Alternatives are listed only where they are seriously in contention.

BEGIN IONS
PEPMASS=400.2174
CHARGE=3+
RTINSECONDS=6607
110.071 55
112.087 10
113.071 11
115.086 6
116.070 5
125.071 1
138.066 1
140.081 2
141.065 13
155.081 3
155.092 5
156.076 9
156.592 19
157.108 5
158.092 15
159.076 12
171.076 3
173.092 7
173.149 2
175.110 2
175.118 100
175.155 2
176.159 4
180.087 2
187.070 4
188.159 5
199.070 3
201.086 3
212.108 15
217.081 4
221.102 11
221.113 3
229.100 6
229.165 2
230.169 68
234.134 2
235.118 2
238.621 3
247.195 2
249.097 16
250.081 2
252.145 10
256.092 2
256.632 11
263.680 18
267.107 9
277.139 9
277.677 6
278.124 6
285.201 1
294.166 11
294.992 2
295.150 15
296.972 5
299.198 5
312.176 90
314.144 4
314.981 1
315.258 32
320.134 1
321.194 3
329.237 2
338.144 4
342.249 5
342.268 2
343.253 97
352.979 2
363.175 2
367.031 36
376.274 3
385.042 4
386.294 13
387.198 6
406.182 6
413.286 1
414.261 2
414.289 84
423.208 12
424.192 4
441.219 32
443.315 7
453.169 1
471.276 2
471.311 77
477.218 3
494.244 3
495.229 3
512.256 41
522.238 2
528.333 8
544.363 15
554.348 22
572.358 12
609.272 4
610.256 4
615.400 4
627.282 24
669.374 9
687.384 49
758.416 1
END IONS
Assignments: 175.12 [y1], 312.18 [y2], 156.59 [y2^2], 441.22 [y3], 221.11 [y3^2], 512.26 [y4], 256.63 [y4^2], 627.28 [y5], 314.14 [y5^2], 343.25 [b1], 414.29 [b2], 471.31 [b3], 572.36 [b4], 687.38 [b5], 758.42 [b6], 157.11 [y1-H2O], 158.09 [y1-NH3], 294.17 [y2-H2O], 295.15 [y2-NH3], 423.21 [y3-H2O], 424.19 [y3-NH3], 212.11 [y3-H2O^2], 494.24 [y4-H2O], 495.23 [y4-NH3], 609.27 [y5-H2O], 610.26 [y5-NH3], 554.35 [b4-H2O], 669.37 [b5-H2O], 315.26 [a1], 386.29 [a2], 443.32 [a3], 544.36 [a4], 141.07 [int GT-H2O], 159.08 [int GT], 173.09 [int AE-CO], 187.07 [int DA], 199.07 [int TD-H2O], 201.09 [int AE], 217.08 [int TD], 249.10 [int EH-H2O], 267.11 [int EH], 320.13 [int AEH-H2O], 338.14 [int AEH], 453.17 [int DAEH], 110.07 [imm H], 112.09 [imm R-NH3], 230.17 [intact tag]
Top hit: [TMT6plex]-LAGTDAEHR
Conf.: very strong
Chemical formula: C47[13C]4H84N15[15N]O17
Intensity explained: 81%
Bonds covered: 8 of 8
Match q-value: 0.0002
Source protein: Deleted in lung and esophageal cancer protein 1 Ig-like domain-containing protein (CHLRE_06g296850v5, A0A2K3DQM4)
Residues: 1500-1508
Taxon: Chlamydomonas reinhardtii
Stretches of unproven order: none

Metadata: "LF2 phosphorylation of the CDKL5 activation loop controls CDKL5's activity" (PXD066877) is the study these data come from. The biological source of the sample is Chlamydomonas reinhardtii. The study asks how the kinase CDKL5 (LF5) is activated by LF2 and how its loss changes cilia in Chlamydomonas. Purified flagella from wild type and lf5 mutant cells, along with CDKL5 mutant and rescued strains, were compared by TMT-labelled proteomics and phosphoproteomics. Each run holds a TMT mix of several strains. The peptides result from digestion with trypsin. Fragment ions were generated by HCD.